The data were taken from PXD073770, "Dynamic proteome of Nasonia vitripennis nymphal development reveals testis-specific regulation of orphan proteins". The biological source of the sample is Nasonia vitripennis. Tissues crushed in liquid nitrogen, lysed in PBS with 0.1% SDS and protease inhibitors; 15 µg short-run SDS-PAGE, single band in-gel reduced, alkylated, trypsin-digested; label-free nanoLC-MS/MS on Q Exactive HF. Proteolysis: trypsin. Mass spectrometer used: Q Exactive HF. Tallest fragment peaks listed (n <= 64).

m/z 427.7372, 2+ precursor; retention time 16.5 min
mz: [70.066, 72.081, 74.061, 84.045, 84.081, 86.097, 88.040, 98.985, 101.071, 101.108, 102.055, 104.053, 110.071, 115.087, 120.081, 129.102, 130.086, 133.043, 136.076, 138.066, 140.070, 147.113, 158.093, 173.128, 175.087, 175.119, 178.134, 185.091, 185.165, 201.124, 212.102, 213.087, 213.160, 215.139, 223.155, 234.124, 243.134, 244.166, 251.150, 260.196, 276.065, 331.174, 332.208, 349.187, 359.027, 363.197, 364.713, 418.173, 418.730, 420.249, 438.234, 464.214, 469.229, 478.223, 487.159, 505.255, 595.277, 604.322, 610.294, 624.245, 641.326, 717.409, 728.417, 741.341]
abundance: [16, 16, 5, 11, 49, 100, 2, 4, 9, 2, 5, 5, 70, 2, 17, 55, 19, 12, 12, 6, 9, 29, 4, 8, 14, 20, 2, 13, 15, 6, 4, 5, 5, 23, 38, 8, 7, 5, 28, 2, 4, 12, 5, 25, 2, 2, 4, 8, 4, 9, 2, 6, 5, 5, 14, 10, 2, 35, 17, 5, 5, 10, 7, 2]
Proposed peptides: {"HLVQAMR": "95%"}
PTMs: none | Chemical formula: C36H63N13O9S | Error: +0.7 ppm | Intensity explained: 42% | From protein: PCI domain-containing protein (100114055, A0A7M7G7B9) | Location: 271-277 | Precursor neutral mass: 853.460 Da | Residues whose order the peaks leave open: Q4-M6
Peak annotations: 72.081 imm V, 84.045 imm Q-NH3, 86.097 imm L/I, 101.071 imm Q, 104.053 imm M, 110.071 imm H, 158.093 y1-NH3+, 175.119 y1+, 223.155 a2+, 251.150 b2+, 332.208 b3-H2O+, 418.730 prec-H2O++, 505.255 y4+, 604.322 y5+, 717.409 y6+